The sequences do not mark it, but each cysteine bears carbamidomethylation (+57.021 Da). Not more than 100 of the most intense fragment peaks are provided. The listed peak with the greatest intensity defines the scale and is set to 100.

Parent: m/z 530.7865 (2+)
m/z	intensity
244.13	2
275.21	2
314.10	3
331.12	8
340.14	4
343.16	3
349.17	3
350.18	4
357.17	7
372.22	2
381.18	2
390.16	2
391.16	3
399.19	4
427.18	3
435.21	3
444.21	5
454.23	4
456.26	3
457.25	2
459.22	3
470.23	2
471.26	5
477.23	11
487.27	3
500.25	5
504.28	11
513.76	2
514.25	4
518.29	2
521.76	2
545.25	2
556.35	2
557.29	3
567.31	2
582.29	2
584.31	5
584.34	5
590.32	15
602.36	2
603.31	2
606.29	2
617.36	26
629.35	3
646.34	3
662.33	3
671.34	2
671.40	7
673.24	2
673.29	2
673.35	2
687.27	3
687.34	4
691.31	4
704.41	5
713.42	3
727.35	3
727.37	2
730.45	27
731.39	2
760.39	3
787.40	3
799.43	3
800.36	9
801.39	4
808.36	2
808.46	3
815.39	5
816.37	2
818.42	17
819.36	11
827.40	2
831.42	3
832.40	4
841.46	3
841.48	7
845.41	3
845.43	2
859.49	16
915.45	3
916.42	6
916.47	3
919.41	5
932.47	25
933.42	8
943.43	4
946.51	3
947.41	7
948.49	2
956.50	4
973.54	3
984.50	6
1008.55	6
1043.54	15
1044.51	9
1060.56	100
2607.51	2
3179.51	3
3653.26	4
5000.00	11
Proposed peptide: SNELINDKK 0.99
Elemental formula: C44H77N13O17
Monoisotopic mass: 1059.5560 Da
Mass error: +2.3 ppm
Cleavages seen: 7 of 8
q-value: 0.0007
Measured neutral mass: 1059.558 Da
Order not fixed by the main ion series: none
Assigned peaks: 244.13: y4-NH3^2, 275.21: y2, 314.10: b3-NH3, 331.12: b3, 343.16: int(IND), 372.22: y3-H2O, 427.18: b4-NH3, 444.21: b4, 471.26: int(INDK), 487.27: y8^2, 504.28: y4, 557.29: b5, 617.36: y5, 671.34: b6, 713.42: y6-NH3, 730.45: y6, 841.48: y7-H2O, 859.49: y7, 956.50: y8-NH3, 973.54: y8

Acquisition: Sampled organism(s): Adineta vaga. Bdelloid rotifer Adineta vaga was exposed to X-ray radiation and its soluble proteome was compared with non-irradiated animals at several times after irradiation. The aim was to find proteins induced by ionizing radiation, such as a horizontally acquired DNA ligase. Experimental condition: material: whole animal soluble protein extract. Enzyme: trypsin. What were the spectra measured on? timsTOF Pro.